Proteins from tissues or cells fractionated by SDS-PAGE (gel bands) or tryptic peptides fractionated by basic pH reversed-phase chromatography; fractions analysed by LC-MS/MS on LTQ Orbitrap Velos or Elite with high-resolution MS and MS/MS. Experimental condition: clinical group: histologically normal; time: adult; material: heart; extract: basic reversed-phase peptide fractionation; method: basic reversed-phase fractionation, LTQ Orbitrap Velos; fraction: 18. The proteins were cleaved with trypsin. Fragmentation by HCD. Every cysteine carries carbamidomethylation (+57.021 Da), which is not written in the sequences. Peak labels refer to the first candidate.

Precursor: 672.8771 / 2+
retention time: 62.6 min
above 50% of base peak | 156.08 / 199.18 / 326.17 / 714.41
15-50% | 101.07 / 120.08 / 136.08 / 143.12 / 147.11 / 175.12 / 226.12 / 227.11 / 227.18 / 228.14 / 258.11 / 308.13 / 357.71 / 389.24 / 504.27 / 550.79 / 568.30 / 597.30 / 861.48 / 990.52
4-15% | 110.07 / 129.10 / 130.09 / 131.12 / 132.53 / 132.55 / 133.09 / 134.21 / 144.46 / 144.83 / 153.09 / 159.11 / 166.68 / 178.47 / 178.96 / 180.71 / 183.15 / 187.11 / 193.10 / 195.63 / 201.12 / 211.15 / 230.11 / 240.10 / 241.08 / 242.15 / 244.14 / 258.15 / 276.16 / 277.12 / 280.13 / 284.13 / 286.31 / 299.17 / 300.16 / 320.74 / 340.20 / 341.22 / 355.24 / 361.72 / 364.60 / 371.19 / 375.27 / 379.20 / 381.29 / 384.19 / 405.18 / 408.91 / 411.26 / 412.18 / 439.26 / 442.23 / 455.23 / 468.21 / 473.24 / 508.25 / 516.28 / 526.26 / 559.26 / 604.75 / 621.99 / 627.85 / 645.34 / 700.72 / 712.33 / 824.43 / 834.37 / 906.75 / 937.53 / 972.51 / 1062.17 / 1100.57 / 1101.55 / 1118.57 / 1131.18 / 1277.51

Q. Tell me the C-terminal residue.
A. The residue is lysine (K).

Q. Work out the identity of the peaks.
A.
ion	m/z
y1	147.11
y2	276.16
y3	389.24
y4	504.27
y6	714.41
y6^2	357.71
y7	861.48
y8	990.52
y9	1118.57
b2	227.18
b3	355.24
y1-18	129.10
y1-17	130.09
y2-18	258.15
y8-18	972.51
y9-18	1100.57
y9-17	1101.55
y9-18^2	550.79
a2	199.18
internal PLD	326.17
internal LQQ(deam)	371.19
internal QQ(deam)F	405.18
internal PLDL	439.26
internal FPLD	473.24
internal PLDLE	568.30
imm. Q	101.07
imm. F	120.08

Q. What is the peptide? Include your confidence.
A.
1. LLQQ(deam)FPLDLEK: 99%

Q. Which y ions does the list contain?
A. y1, y2, y3, y4, y6, y7, y8 and y9.

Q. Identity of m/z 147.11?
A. The peak at m/z 147.11 is the ion y1, which here means the last residue (K), charge 1+.

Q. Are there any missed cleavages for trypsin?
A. None present.